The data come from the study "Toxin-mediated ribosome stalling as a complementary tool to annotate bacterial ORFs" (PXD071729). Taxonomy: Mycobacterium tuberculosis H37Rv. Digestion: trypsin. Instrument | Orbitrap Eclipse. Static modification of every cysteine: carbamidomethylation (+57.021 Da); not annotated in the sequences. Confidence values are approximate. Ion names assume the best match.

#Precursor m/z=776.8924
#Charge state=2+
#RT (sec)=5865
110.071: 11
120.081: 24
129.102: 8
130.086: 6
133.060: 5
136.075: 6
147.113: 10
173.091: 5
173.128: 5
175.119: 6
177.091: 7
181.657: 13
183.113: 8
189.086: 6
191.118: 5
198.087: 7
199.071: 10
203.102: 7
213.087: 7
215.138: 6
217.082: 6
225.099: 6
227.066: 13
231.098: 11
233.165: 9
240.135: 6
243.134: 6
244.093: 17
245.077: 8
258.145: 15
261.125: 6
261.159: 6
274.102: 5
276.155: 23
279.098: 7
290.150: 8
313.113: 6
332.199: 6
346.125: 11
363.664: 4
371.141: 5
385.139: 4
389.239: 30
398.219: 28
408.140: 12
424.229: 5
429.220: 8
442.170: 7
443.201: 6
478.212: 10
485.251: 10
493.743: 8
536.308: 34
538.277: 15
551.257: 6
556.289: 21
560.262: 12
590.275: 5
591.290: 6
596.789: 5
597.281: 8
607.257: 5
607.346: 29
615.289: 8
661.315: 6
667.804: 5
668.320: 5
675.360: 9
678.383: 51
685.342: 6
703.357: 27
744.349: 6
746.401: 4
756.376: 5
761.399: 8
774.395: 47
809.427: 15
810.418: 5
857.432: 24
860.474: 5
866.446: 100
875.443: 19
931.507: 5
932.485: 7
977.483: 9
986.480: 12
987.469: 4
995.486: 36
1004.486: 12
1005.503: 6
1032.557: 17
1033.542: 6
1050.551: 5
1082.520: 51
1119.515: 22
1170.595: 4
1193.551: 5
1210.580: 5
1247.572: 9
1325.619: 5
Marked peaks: 129.102 = y1-H2O, 130.086 = y1-NH3, 136.075 = imm Y, 147.113 = y1, 279.098 = b2, 408.140 = b3, 761.399 = y7, 860.474 = y8, 931.507 = y9, 1032.557 = y10
Likeliest peptide: YDEITAVLEDSVAK
Certainty: good
PTMs: none
Chemical formula: C68H109N15O26
Calculated mass: 1551.7668 Da
Intensity explained: 7%
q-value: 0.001
Measured neutral mass: 1551.770 Da
Looks chimeric with: LFHSAFATEDQSEGMAAFIEK (3+, m/z 777.03): 261.159 = b2, 276.155 = y2, 389.239 = y3, 398.219 = b3, 485.251 = b4, 536.308 = y4, 556.289 = b5, 607.346 = y5, 678.383 = y6, 703.357 = b6, 774.395 = b7, 809.427 = y7, 866.446 = y8, 875.443 = b8, 995.486 = y9, 1004.486 = b9, 1082.520 = y10, 1119.515 = b10, 1210.580 = y11, 1247.572 = b11